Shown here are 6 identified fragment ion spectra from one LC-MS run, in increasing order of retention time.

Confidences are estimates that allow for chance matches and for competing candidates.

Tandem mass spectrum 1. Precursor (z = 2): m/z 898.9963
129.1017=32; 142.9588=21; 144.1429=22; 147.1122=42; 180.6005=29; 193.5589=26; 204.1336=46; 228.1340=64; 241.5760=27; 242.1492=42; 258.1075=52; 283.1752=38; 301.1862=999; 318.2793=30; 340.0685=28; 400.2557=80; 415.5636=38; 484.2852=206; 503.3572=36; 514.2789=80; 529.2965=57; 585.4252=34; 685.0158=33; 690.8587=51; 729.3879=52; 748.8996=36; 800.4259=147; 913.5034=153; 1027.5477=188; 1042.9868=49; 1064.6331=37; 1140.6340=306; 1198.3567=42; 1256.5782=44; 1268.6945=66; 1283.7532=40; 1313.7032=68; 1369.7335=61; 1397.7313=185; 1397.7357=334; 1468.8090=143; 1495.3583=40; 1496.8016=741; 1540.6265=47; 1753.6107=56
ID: RVIDSTGALNLQEVPGK (near certain)
Modified residues: none | Observed mass: 1795.978 Da
Interpreted peaks:
129.1017=32 = y1-H2O; 142.9588=21 = unknown; 144.1429=22 = unknown; 147.1122=42 = y1; 180.6005=29 = unknown; 193.5589=26 = unknown; 204.1336=46 = y2; 228.1340=64 = internal-LN; 241.5760=27 = unknown; 242.1492=42 = internal-LQ; 258.1075=52 = internal-QE; 283.1752=38 = y3-H2O; 301.1862=999 = y3; 318.2793=30 = unknown; 340.0685=28 = unknown; 400.2557=80 = y4; 415.5636=38 = unknown; 484.2852=206 = b4; 503.3572=36 = unknown; 514.2789=80 = b10++; 529.2965=57 = y5; 585.4252=34 = unknown; 685.0158=33 = unknown; 690.8587=51 = b13-NH3++; 729.3879=52 = b7; 748.8996=36 = b14++; 800.4259=147 = b8; 913.5034=153 = b9; 1027.5477=188 = b10; 1042.9868=49 = unknown; 1064.6331=37 = unknown; 1140.6340=306 = b11; 1198.3567=42 = unknown; 1256.5782=44 = unknown; 1268.6945=66 = b12; 1283.7532=40 = unknown; 1313.7032=68 = y13; 1369.7335=61 = a13; 1397.7313=185 = unknown; 1397.7357=334 = b13; 1468.8090=143 = a14; 1495.3583=40 = unknown; 1496.8016=741 = b14; 1540.6265=47 = unknown; 1753.6107=56 = unknown

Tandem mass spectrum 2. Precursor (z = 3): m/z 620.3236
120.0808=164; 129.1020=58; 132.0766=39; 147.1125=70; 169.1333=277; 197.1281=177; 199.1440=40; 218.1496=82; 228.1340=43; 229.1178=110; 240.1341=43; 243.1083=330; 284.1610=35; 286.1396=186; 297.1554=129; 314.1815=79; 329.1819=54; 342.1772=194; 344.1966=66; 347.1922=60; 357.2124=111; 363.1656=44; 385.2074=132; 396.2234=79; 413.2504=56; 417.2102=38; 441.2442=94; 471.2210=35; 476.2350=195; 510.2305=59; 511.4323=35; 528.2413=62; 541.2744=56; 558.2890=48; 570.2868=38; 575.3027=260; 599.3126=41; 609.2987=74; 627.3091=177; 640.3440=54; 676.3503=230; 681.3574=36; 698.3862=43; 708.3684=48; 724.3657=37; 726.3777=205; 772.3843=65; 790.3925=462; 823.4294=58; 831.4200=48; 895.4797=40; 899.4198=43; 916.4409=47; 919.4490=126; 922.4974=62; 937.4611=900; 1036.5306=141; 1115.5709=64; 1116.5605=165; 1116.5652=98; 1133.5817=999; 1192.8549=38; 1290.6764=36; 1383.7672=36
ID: GGQVVEGVPVFNTVEEAK (near certain)
Modified residues: none | Protein: Succinate--CoA ligase [ADP-forming] subunit alpha (sucD, P66866) | Protein positions: 44-61 | Observed mass: 1857.949 Da
Interpreted peaks:
120.0808=164 = Imm-F; 129.1020=58 = y1-H2O; 132.0766=39 = unknown; 147.1125=70 = y1; 169.1333=277 = internal-VP-CO; 197.1281=177 = internal-VP; 199.1440=40 = internal-VV; 218.1496=82 = y2; 228.1340=43 = internal-QV; 229.1178=110 = internal-VE; 240.1341=43 = unknown; 243.1083=330 = b3; 284.1610=35 = unknown; 286.1396=186 = internal-VEG; 297.1554=129 = unknown; 314.1815=79 = a4; 329.1819=54 = y3-H2O; 342.1772=194 = b4; 344.1966=66 = internal-PVF; 347.1922=60 = y3; 357.2124=111 = unknown; 363.1656=44 = internal-FNT; 385.2074=132 = internal-VVEG; 396.2234=79 = unknown; 413.2504=56 = a5; 417.2102=38 = unknown; 441.2442=94 = b5; 471.2210=35 = unknown; 476.2350=195 = y4; 510.2305=59 = unknown; 511.4323=35 = unknown; 528.2413=62 = unknown; 541.2744=56 = unknown; 558.2890=48 = y10-H2O++; 570.2868=38 = b6; 575.3027=260 = y5; 599.3126=41 = a7; 609.2987=74 = b7-H2O; 627.3091=177 = b7; 640.3440=54 = unknown; 676.3503=230 = y6; 681.3574=36 = unknown; 698.3862=43 = a8; 708.3684=48 = b8-H2O; 724.3657=37 = unknown; 726.3777=205 = b8; 772.3843=65 = y7-H2O; 790.3925=462 = y7; 823.4294=58 = b9; 831.4200=48 = unknown; 895.4797=40 = unknown; 899.4198=43 = unknown; 916.4409=47 = unknown; 919.4490=126 = y8-H2O; 922.4974=62 = b10; 937.4611=900 = y8; 1036.5306=141 = y9; 1115.5709=64 = y10-H2O; 1116.5605=165 = y10-NH3; 1116.5652=98 = unknown; 1133.5817=999 = y10; 1192.8549=38 = unknown; 1290.6764=36 = unknown; 1383.7672=36 = unknown

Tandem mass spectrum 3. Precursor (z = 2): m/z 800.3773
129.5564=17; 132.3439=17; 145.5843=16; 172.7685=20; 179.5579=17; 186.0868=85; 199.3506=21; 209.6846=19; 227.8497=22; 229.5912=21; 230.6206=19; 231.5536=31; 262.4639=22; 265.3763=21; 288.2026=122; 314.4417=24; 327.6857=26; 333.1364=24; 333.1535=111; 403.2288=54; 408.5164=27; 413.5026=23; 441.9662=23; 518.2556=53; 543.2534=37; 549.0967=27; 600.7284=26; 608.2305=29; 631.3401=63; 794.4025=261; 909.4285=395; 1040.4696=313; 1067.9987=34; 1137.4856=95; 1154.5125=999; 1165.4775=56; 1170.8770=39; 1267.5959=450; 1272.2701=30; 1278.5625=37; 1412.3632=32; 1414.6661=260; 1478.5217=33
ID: GQFINMDYLDDIR (near certain)
Modified residues: none | Protein: Elongation factor 4 (lepA, P65271) | Protein positions: 436-448 | Observed mass: 1598.740 Da
Interpreted peaks:
129.5564=17 = unknown; 132.3439=17 = unknown; 145.5843=16 = unknown; 172.7685=20 = unknown; 179.5579=17 = unknown; 186.0868=85 = b2; 199.3506=21 = unknown; 209.6846=19 = unknown; 227.8497=22 = unknown; 229.5912=21 = unknown; 230.6206=19 = unknown; 231.5536=31 = unknown; 262.4639=22 = unknown; 265.3763=21 = unknown; 288.2026=122 = y2; 314.4417=24 = unknown; 327.6857=26 = unknown; 333.1364=24 = unknown; 333.1535=111 = b3; 403.2288=54 = y3; 408.5164=27 = unknown; 413.5026=23 = unknown; 441.9662=23 = unknown; 518.2556=53 = y4; 543.2534=37 = b5-NH3; 549.0967=27 = unknown; 600.7284=26 = unknown; 608.2305=29 = unknown; 631.3401=63 = y5; 794.4025=261 = y6; 909.4285=395 = y7; 1040.4696=313 = y8; 1067.9987=34 = unknown; 1137.4856=95 = y9-NH3; 1154.5125=999 = y9; 1165.4775=56 = unknown; 1170.8770=39 = unknown; 1267.5959=450 = y10; 1272.2701=30 = unknown; 1278.5625=37 = unknown; 1412.3632=32 = unknown; 1414.6661=260 = y11; 1478.5217=33 = unknown

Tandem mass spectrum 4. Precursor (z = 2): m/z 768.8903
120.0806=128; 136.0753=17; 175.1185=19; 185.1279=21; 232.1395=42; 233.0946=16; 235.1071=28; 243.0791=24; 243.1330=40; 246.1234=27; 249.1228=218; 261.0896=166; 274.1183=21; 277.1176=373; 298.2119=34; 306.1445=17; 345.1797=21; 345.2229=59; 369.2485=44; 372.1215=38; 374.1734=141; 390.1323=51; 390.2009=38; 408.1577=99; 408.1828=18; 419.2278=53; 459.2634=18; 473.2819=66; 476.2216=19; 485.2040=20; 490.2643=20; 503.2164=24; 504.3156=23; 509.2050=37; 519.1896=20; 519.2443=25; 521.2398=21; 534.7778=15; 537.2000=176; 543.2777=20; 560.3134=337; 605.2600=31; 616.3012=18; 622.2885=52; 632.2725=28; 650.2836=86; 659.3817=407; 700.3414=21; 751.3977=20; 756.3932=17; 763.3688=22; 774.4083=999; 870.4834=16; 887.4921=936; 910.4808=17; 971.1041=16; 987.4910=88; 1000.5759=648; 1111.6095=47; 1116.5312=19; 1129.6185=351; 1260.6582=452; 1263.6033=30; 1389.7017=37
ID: FEMELIDVSQLGR (near certain)
Modified residues: none | Protein: Aspartate--tRNA ligase (aspS, P67014) | Protein positions: 295-307 | Observed mass: 1535.766 Da
Interpreted peaks:
120.0806=128 = Imm-F; 136.0753=17 = unknown; 175.1185=19 = y1; 185.1279=21 = unknown; 232.1395=42 = y2; 233.0946=16 = internal-EM-CO; 235.1071=28 = unknown; 243.0791=24 = internal-EM-H2O; 243.1330=40 = internal-EL; 246.1234=27 = unknown; 249.1228=218 = a2; 261.0896=166 = internal-EM; 274.1183=21 = unknown; 277.1176=373 = b2; 298.2119=34 = unknown; 306.1445=17 = unknown; 345.1797=21 = unknown; 345.2229=59 = y3; 369.2485=44 = unknown; 372.1215=38 = internal-EME-H2O; 374.1734=141 = internal-MEL; 390.1323=51 = internal-EME; 390.2009=38 = unknown; 408.1577=99 = b3; 408.1828=18 = unknown; 419.2278=53 = unknown; 459.2634=18 = unknown; 473.2819=66 = y4; 476.2216=19 = unknown; 485.2040=20 = unknown; 490.2643=20 = unknown; 503.2164=24 = internal-EMEL; 504.3156=23 = unknown; 509.2050=37 = a4; 519.1896=20 = b4-H2O; 519.2443=25 = unknown; 521.2398=21 = unknown; 534.7778=15 = unknown; 537.2000=176 = b4; 543.2777=20 = unknown; 560.3134=337 = y5; 605.2600=31 = unknown; 616.3012=18 = unknown; 622.2885=52 = a5; 632.2725=28 = b5-H2O; 650.2836=86 = b5; 659.3817=407 = y6; 700.3414=21 = unknown; 751.3977=20 = unknown; 756.3932=17 = y7-H2O; 763.3688=22 = b6; 774.4083=999 = y7; 870.4834=16 = unknown; 887.4921=936 = y8; 910.4808=17 = unknown; 971.1041=16 = unknown; 987.4910=88 = unknown; 1000.5759=648 = y9; 1111.6095=47 = y10-H2O; 1116.5312=19 = unknown; 1129.6185=351 = y10; 1260.6582=452 = y11; 1263.6033=30 = unknown; 1389.7017=37 = y12

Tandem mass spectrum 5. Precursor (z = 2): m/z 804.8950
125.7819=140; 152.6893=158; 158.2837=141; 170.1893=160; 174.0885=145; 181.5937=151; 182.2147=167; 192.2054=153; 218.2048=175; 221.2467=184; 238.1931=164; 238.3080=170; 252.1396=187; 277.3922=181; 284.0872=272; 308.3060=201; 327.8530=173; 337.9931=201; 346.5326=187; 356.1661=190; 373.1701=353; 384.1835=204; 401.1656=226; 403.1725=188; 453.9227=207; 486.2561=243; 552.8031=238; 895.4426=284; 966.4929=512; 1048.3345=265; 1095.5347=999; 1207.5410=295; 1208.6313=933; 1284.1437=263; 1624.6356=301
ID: EGDVIEAFEMVEIK (very likely)
Modified residues: none | Protein: Translation initiation factor IF-2 (infB, P65133) | Protein positions: 691-704 | Observed mass: 1607.775 Da
Interpreted peaks:
125.7819=140 = unknown; 152.6893=158 = unknown; 158.2837=141 = unknown; 170.1893=160 = unknown; 174.0885=145 = unknown; 181.5937=151 = unknown; 182.2147=167 = unknown; 192.2054=153 = unknown; 218.2048=175 = unknown; 221.2467=184 = unknown; 238.1931=164 = unknown; 238.3080=170 = unknown; 252.1396=187 = unknown; 277.3922=181 = unknown; 284.0872=272 = b3-H2O; 308.3060=201 = unknown; 327.8530=173 = unknown; 337.9931=201 = unknown; 346.5326=187 = unknown; 356.1661=190 = unknown; 373.1701=353 = a4; 384.1835=204 = unknown; 401.1656=226 = b4; 403.1725=188 = unknown; 453.9227=207 = unknown; 486.2561=243 = unknown; 552.8031=238 = unknown; 895.4426=284 = unknown; 966.4929=512 = y8; 1048.3345=265 = unknown; 1095.5347=999 = y9; 1207.5410=295 = unknown; 1208.6313=933 = unknown; 1284.1437=263 = unknown; 1624.6356=301 = unknown

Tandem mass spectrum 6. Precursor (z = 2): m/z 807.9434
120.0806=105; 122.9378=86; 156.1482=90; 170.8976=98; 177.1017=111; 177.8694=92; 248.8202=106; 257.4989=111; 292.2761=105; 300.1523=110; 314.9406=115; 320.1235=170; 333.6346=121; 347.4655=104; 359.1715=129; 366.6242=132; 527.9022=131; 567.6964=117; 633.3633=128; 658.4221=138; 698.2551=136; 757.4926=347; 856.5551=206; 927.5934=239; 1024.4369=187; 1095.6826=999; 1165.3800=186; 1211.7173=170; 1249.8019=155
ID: EAGFDPAAVVVVATIR (very likely)
Modified residues: none | Observed mass: 1613.872 Da
Interpreted peaks:
120.0806=105 = Imm-F; 122.9378=86 = unknown; 156.1482=90 = unknown; 170.8976=98 = unknown; 177.1017=111 = unknown; 177.8694=92 = unknown; 248.8202=106 = unknown; 257.4989=111 = unknown; 292.2761=105 = unknown; 300.1523=110 = unknown; 314.9406=115 = unknown; 320.1235=170 = internal-GFD; 333.6346=121 = unknown; 347.4655=104 = unknown; 359.1715=129 = unknown; 366.6242=132 = unknown; 527.9022=131 = unknown; 567.6964=117 = unknown; 633.3633=128 = unknown; 658.4221=138 = y6; 698.2551=136 = unknown; 757.4926=347 = y7; 856.5551=206 = y8; 927.5934=239 = y9; 1024.4369=187 = unknown; 1095.6826=999 = y11; 1165.3800=186 = unknown; 1211.7173=170 = unknown; 1249.8019=155 = unknown

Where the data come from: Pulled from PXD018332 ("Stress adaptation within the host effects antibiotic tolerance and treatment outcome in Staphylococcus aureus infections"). The sample material stems from Staphylococcus aureus. Insoluble protein fraction digested with trypsin by microwave-assisted digestion (60°C, 30 min), dried, dissolved in 0.1% formic acid; nanoAcquity UPLC coupled to Q Exactive, HCD fragmentation. Sample details: extract: insoluble protein fraction, trypsin digest. Enzyme: trypsin. The mass spectrometer was Q Exactive.